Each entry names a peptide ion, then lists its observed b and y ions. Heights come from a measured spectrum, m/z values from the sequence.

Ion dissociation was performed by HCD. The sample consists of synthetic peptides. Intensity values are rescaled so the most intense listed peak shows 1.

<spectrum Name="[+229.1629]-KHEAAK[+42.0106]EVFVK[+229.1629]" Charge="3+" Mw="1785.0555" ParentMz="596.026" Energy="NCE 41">
<mz_array>248.166 312.687 348.206 376.276 383.724 468.777 475.344 495.324 533.298 622.413 624.367 695.404 721.481 766.441 850.524</mz_array>
<intensity_array>0.81 0.90 0.41 1.00 0.14 0.19 0.49 0.32 0.11 0.46 0.15 0.13 0.20 0.13 0.12</intensity_array>
<label>"b2++" "b3++" "b4++" "y1+" "b5++" "b6++" "y2+" "b2+" "b7++" "y3+" "b3+" "b4+" "y4+" "b5+" "y5+"</label>
</spectrum>

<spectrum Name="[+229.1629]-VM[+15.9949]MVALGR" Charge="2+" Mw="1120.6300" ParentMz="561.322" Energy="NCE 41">
<mz_array>175.119 232.140 329.239 345.224 416.262 476.274 515.330 607.315 646.370 706.383 777.420 947.526</mz_array>
<intensity_array>1.00 0.12 0.36 0.04 0.12 0.10 0.15 0.13 0.15 0.11 0.11 0.05</intensity_array>
<label>"y1+" "y2+" "b1+" "y3+" "y4+" "b2+" "y5+" "b3+" "y6+" "b4+" "b5+" "b7+"</label>
</spectrum>

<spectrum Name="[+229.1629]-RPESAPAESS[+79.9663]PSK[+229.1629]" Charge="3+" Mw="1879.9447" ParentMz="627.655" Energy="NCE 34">
<mz_array>280.684 306.687 350.203 376.276 385.722 386.271 434.248 463.308 469.766 534.288 556.265 560.361 577.804 661.303 699.399 727.359 748.348 770.436 938.526 1067.568 1111.523 1154.600</mz_array>
<intensity_array>0.19 0.06 0.07 0.12 0.17 0.04 0.09 0.12 0.15 0.58 0.06 1.00 0.17 0.02 0.06 0.01 0.01 0.09 0.03 0.07 0.01 0.01</intensity_array>
<label>"y3++" "b3++" "b4++" "y1+" "b5++" "b1+" "b6++" "y2+" "b7++" "b8++" "y8++" "y3+" "b9++" "b10++" "b4+" "y4+" "y12++" "b5+" "b7+" "b8+" "y8+" "b9+"</label>
</spectrum>

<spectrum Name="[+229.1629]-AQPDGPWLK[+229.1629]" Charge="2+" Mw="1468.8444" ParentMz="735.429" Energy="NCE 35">
<mz_array>301.207 376.276 386.750 429.266 489.360 521.300 526.319 641.346 675.439 698.367 772.492 795.420 829.513 944.540 981.499 1041.593 1094.583 1169.652</mz_array>
<intensity_array>0.77 0.65 0.02 1.00 0.32 0.02 0.02 0.81 0.08 0.18 0.19 0.02 0.87 0.06 0.09 0.40 0.07 0.03</intensity_array>
<label>"b1+" "y1+" "y4++" "b2+" "y2+" "y7++" "b3+" "b4+" "y3+" "b5+" "y4+" "b6+" "y5+" "y6+" "b7+" "y7+" "b8+" "y8+"</label>
</spectrum>

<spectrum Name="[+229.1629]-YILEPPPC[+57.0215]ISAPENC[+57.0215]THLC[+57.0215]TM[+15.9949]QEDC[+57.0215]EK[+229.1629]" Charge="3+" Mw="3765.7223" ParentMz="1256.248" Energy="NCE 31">
<mz_array>376.276 393.234 505.318 506.318 619.402 665.349 748.444 780.376 845.497 848.371 909.419 1035.931 1037.477 1105.035 1148.979 1161.577 1184.512 1228.013 1241.592 1312.717 1364.571 1413.097 1445.591 1461.624 1470.786 1510.150 1551.698 1558.675 1631.713 1687.755</mz_array>
<intensity_array>0.07 0.09 0.03 0.20 0.19 0.12 1.00 0.05 0.12 0.07 0.04 0.04 0.04 0.11 0.17 0.07 0.07 0.07 0.04 0.05 0.04 0.07 0.13 0.13 0.12 0.49 0.07 0.05 0.04 0.04</intensity_array>
<label>"y1+" "b1+" "y2+" "b2+" "b3+" "y3+" "b4+" "y4+" "b5+" "y11++" "y5+" "y14++" "y6+" "b17++" "y16++" "b18++" "y7+" "y18++" "b19++" "b9+" "y20++" "y21++" "y9+" "y22++" "b11+" "y23++" "b24++" "y10+" "b25++" "y26++"</label>
</spectrum>

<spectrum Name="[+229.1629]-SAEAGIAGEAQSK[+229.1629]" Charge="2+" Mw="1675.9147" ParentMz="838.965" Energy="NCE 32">
<mz_array>317.202 376.276 388.239 463.308 517.282 588.319 591.366 645.341 662.403 758.425 791.446 829.462 848.468 886.483 919.505 1015.526 1032.589 1086.563 1089.610 1160.647 1214.621 1289.690 1301.653 1360.727</mz_array>
<intensity_array>0.47 0.46 0.41 0.61 1.00 0.56 0.32 0.74 0.57 0.75 0.12 0.48 0.52 0.12 0.68 0.28 0.10 0.13 0.31 0.28 0.13 0.12 0.06 0.12</intensity_array>
<label>"b1+" "y1+" "b2+" "y2+" "b3+" "b4+" "y3+" "b5+" "y4+" "b6+" "y5+" "b7+" "y6+" "b8+" "y7+" "b9+" "y8+" "b10+" "y9+" "y10+" "b11+" "y11+" "b12+" "y12+"</label>
</spectrum>

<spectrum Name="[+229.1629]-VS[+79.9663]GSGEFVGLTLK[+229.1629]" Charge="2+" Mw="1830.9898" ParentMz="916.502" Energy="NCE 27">
<mz_array>329.239 376.276 489.360 496.237 553.258 590.407 640.290 697.312 703.492 760.513 826.355 859.581 973.423 1006.650 1072.491 1135.692 1192.714 1242.597 1279.746 1336.767</mz_array>
<intensity_array>0.66 1.00 0.41 0.87 0.11 0.58 0.19 0.09 0.15 0.96 0.39 0.35 0.15 0.39 0.36 0.07 0.20 0.12 0.08 0.51</intensity_array>
<label>"b1+" "y1+" "y2+" "b2+" "b3+" "y3+" "b4+" "b5+" "y4+" "y5+" "b6+" "y6+" "b7+" "y7+" "b8+" "y8+" "y9+" "b10+" "y10+" "y11+"</label>
</spectrum>

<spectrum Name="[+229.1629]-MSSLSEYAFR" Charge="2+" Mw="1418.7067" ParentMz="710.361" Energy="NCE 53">
<mz_array>175.119 322.187 361.211 393.224 448.243 535.275 556.288 648.359 685.330 735.391 772.362 864.433</mz_array>
<intensity_array>1.00 0.13 0.47 0.07 0.42 0.70 0.11 0.31 0.01 0.24 0.02 0.10</intensity_array>
<label>"y1+" "y2+" "b1+" "y3+" "b2+" "b3+" "y4+" "b4+" "y5+" "b5+" "y6+" "b6+"</label>
</spectrum>

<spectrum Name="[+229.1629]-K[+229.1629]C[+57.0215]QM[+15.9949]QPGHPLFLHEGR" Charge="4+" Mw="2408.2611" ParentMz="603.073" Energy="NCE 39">
<mz_array>175.119 232.140 249.625 294.218 306.167 361.183 374.233 379.701 436.243 438.262 481.253 484.769 498.242 511.780 513.604 551.299 553.299 575.809 587.428 611.326 624.336 630.336 652.846 721.376 758.394 826.444 871.478 968.531</mz_array>
<intensity_array>0.15 0.32 0.10 0.03 0.06 0.16 0.04 0.14 0.11 0.18 0.22 0.59 0.51 0.13 0.04 0.10 0.06 0.56 0.04 0.51 0.04 0.06 0.58 0.30 1.00 0.04 0.27 0.70</intensity_array>
<label>"y1+" "y2+" "y4++" "b1++" "y5++" "y3+" "b2++" "y6++" "y7++" "b3++" "b8+++" "y8++" "y4+" "b4++" "b9+++" "b10+++" "y9++" "b5++" "b1+" "y5+" "b6++" "y11++" "b7++" "b8++" "y6+" "b10++" "y7+" "y8+"</label>
</spectrum>

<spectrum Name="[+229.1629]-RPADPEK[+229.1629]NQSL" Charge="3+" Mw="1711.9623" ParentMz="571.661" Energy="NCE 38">
<mz_array>132.102 193.639 219.134 277.684 335.198 386.271 448.245 669.388 683.896 818.493 1044.589</mz_array>
<intensity_array>0.01 0.01 0.01 0.01 1.00 0.01 0.01 0.05 0.01 0.02 0.16</intensity_array>
<label>"y1+" "b1++" "y2+" "b3++" "b4++" "b1+" "b6++" "b4+" "b8++" "y5+" "y7+"</label>
</spectrum>